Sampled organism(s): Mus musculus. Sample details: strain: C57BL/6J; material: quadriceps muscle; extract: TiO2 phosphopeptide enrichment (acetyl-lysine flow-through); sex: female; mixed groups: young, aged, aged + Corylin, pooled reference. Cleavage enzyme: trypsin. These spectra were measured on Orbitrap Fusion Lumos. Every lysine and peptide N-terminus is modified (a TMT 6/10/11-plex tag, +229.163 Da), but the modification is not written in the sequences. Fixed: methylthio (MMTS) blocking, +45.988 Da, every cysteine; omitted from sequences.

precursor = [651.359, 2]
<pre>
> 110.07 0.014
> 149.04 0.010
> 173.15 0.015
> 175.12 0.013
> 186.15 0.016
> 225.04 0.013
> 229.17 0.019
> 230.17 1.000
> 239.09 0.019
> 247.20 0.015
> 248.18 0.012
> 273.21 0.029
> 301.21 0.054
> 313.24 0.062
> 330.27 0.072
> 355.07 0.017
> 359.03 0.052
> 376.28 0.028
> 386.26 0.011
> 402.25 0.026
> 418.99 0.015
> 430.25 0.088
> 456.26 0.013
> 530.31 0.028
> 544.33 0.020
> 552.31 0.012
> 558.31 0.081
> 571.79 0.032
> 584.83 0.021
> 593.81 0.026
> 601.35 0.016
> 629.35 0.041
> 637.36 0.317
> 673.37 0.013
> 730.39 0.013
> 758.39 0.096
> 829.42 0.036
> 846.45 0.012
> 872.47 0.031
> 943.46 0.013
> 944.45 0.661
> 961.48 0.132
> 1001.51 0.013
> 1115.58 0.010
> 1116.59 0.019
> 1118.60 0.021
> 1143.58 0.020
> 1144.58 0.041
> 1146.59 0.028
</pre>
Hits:
* AEQAEAD[-18.0106]K 90%
Mods: dehydration on D7; Molecular formula: C50[13C]8H94N12[15N]2O19; Theoretical neutral mass: 1300.7029 Da; Residues whose order the peaks leave open: none
What each peak is: 230.17 is tag ion, 273.21 is a1, 301.21 is b1, 376.28 is y1, 402.25 is a2, 430.25 is b2, 456.26 is y2-NH3, 530.31 is a3, 544.33 is y3, 558.31 is b3, 601.35 is a4, 629.35 is b4, 673.37 is y4, 730.39 is a5, 758.39 is b5, 829.42 is b6, 872.47 is y6, 1001.51 is y7